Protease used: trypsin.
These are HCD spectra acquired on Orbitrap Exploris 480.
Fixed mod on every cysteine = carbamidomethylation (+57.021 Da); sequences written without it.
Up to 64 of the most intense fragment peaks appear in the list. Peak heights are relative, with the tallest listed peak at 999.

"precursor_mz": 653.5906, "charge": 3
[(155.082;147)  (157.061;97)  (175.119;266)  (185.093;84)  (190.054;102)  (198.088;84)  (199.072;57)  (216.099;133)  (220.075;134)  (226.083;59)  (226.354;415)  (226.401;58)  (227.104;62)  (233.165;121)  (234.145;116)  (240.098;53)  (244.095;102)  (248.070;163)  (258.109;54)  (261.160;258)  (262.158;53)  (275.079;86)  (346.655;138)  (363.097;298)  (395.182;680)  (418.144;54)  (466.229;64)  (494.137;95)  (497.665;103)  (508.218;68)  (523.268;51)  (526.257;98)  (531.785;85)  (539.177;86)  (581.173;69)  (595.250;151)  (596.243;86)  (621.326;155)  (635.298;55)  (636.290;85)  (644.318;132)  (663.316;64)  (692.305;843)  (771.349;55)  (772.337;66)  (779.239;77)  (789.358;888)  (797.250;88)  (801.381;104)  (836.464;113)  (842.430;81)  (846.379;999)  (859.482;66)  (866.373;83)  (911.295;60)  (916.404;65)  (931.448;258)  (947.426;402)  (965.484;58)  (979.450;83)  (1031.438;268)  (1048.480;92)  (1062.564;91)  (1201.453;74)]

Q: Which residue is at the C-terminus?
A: R = arginine.

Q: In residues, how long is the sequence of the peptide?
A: 18 residues in total.

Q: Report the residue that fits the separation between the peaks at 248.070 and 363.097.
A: A difference of 115.027 is observed; it matches aspartate (D), residue mass 115.027.

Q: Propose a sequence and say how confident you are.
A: CSDMSSENTTGPPSSMDR, secure, 99%

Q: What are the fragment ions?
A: 175.119 (y1), 508.218 (y4), 595.250 (y5), 692.305 (y6), 346.655 (y6^2), 789.358 (y7), 395.182 (y7^2), 846.379 (y8), 947.426 (y9), 1048.480 (y10), 248.070 (b2), 363.097 (b3), 494.137 (b4), 581.173 (b5), 797.250 (b7), 911.295 (b8), 771.349 (y7-H2O), 772.337 (y7-NH3), 1031.438 (y10-NH3), 779.239 (b7-H2O), 220.075 (a2), 155.082 (int(GP)), 185.093 (int(PS)), 198.088 (int(NT-H2O)), 216.099 (int(NT)), 226.083 (int(EN-H2O)), 244.095 (int(EN))

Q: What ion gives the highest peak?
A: m/z 846.379 is identified as y8, representing the last 8 residues (GPPSSMDR), charge 1+.